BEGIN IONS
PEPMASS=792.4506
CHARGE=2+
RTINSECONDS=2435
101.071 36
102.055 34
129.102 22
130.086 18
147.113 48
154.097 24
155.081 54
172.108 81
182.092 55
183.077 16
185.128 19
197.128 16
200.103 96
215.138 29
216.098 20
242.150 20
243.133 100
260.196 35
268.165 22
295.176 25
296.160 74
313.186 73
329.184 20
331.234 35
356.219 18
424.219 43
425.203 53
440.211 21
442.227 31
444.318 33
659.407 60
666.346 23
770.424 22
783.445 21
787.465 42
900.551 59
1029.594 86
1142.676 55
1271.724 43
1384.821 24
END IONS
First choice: QALEIELQSQLALK (prob. 0.99)
Modifications: none; Precursor error: -4.0 ppm; Observed mass: 1582.887 Da; Termini: one end was not made by the enzyme; Residues the ladder does not order: Q1-A2, S9-Q10
Annotated peaks:
  147.113 y1
  260.196 y2
  331.234 y3
  444.318 y4
  659.407 y6
  787.465 y7
  900.551 y8
  1029.594 y9
  1142.676 y10
  1271.724 y11
  200.103 b2
  313.186 b3
  442.227 b4
  129.102 y1-H2O
  130.086 y1-NH3
  182.092 b2-H2O
  183.077 b2-NH3
  295.176 b3-H2O
  296.160 b3-NH3
  424.219 b4-H2O
  425.203 b4-NH3
  666.346 b6-H2O
  101.071 a1
  172.108 a2
  783.445 parent-H2O 2+
  185.128 internal AL
  215.138 internal LE-CO
  216.098 internal QS
  242.150 internal LQ
  243.133 internal LE
  329.184 internal LQS
  356.219 internal LEI
  102.055 imm E

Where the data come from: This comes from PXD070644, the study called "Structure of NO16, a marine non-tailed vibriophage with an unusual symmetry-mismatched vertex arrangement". The study's record names Vibrio anguillarum and Elsinorevirus NO16. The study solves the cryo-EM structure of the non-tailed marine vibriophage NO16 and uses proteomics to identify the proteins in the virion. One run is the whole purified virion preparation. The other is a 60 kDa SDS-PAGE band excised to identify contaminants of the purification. Recorded for this sample: material: SDS-PAGE gel band (60 kDa) of purified phage preparation; extract: in-gel trypsin digestion. Protein digestion was performed with trypsin. Acquisition details: instrument Orbitrap Exploris 240, fragmentation HCD.